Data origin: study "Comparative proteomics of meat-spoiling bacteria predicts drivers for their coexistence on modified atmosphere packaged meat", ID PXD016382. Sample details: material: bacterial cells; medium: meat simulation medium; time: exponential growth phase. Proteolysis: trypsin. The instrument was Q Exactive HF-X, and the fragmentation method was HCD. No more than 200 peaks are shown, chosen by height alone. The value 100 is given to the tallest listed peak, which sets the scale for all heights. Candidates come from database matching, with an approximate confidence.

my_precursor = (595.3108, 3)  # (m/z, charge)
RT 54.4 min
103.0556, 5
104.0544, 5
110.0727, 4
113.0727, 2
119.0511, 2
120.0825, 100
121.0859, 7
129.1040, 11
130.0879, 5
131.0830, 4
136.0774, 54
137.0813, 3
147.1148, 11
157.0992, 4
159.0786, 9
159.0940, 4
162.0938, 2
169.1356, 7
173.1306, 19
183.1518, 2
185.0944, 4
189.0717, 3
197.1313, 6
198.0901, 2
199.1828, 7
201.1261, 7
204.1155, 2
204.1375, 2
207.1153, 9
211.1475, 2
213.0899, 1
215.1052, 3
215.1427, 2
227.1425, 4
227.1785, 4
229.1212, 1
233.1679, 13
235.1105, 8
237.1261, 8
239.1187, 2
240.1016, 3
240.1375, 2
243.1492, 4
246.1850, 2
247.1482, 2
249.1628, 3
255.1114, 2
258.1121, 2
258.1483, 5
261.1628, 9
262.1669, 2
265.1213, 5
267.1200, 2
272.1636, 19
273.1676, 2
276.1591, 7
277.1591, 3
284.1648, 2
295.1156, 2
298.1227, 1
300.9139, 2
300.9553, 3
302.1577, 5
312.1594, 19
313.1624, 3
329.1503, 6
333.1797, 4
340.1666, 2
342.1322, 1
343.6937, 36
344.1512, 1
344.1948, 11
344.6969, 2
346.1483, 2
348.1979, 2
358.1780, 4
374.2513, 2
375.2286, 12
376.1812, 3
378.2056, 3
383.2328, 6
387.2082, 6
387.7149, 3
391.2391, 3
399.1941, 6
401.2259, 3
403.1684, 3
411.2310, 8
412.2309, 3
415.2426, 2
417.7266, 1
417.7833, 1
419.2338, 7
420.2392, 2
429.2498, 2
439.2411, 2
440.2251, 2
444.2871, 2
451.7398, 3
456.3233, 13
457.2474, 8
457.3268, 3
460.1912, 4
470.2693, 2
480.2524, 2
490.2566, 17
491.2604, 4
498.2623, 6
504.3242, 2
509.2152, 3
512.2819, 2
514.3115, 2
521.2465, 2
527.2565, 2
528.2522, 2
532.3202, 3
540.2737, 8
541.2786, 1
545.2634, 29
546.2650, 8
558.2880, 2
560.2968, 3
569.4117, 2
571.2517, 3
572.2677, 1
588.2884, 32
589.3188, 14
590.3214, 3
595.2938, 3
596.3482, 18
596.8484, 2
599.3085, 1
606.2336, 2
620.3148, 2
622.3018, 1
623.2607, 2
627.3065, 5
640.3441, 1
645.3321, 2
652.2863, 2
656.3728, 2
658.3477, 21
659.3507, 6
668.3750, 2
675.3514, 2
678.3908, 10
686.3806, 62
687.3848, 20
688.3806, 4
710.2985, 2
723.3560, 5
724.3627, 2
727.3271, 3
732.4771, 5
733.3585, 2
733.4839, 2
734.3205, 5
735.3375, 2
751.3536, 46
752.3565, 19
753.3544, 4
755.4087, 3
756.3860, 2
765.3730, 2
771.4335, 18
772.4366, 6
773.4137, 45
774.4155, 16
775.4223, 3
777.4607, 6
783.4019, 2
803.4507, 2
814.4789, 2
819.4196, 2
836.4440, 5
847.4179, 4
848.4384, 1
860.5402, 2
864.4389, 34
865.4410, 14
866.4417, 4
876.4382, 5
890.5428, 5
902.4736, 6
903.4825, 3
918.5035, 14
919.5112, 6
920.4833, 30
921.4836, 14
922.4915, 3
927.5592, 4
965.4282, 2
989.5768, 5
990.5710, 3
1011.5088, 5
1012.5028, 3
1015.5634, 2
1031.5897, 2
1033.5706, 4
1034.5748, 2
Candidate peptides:
  KNDVMYLFSPVDVEK: almost certain, 99%
Elemental formula: C81H126N18O25S | Calculated monoisotopic mass: 1782.8862 Da | Neutral mass: 1782.911 Da | Order taken from the database: K1-N2, P10-V11
Fragment assignments:
104.0544: imm. M
113.0727: b2-H2O++
120.0825: imm. F
121.0859: imm. F isotope
129.1040: y1-H2O
130.0879: y1-NH3
136.0774: imm. Y
137.0813: imm. Y isotope
147.1148: y1
157.0992: internal SP-CO
169.1356: internal PV-CO
185.0944: internal SP
197.1313: internal PV
207.1153: internal FS-CO
215.1052: internal DV
229.1212: internal VE
233.1679: internal LF-CO
235.1105: internal FS
243.1492: b2
249.1628: internal YL-CO
258.1483: y2-H2O
261.1628: internal LF
262.1669: internal LF isotope
267.1200: internal MY-CO
276.1591: y2
277.1591: internal YL
284.1648: internal SPV
295.1156: internal MY
312.1594: internal PVD
313.1624: internal PVD isotope
329.1503: internal NDV
340.1666: b3-H2O
343.6937: y6++
344.1512: internal DVE
344.1948: y6++ isotope
344.6969: y6++ 2nd isotope
346.1483: internal DVM
348.1979: internal LFS
358.1780: b3
375.2286: y3
376.1812: b6++
378.2056: y7-H2O++
387.2082: y7++
399.1941: internal SPVD
411.2310: internal PVDV
412.2309: internal PVDV isotope
429.2498: a4
451.7398: y8-H2O++
457.2474: b4
460.1912: internal NDVM
490.2566: y4
491.2604: y4 isotope
509.2152: internal DVMY
540.2737: internal PVDVE
541.2786: internal PVDVE isotope
560.2968: a5
588.2884: b5
668.3750: y6-H2O
686.3806: y6
687.3848: y6 isotope
723.3560: a6
724.3627: a6 isotope
734.3205: b6-NH3
751.3536: b6
752.3565: b6 isotope
753.3544: b6 2nd isotope
755.4087: y7-H2O
756.3860: y7-NH3
773.4137: y7
774.4155: y7 isotope
775.4223: y7 2nd isotope
836.4440: a7
847.4179: b7-NH3
864.4389: b7
865.4410: b7 isotope
866.4417: b7 2nd isotope
902.4736: y8-H2O
903.4825: y8-H2O isotope
920.4833: y8
921.4836: y8 isotope
922.4915: y8 2nd isotope
1011.5088: b8
1015.5634: y9-H2O
1033.5706: y9
1034.5748: y9 isotope
Probably co-isolated: SIEQYLPIVK (2+, m/z 595.36): b2 201.1261, y2 246.1850, y4 456.3233, y5 569.4117, y6 732.4771, y7 860.5402, y8 989.5768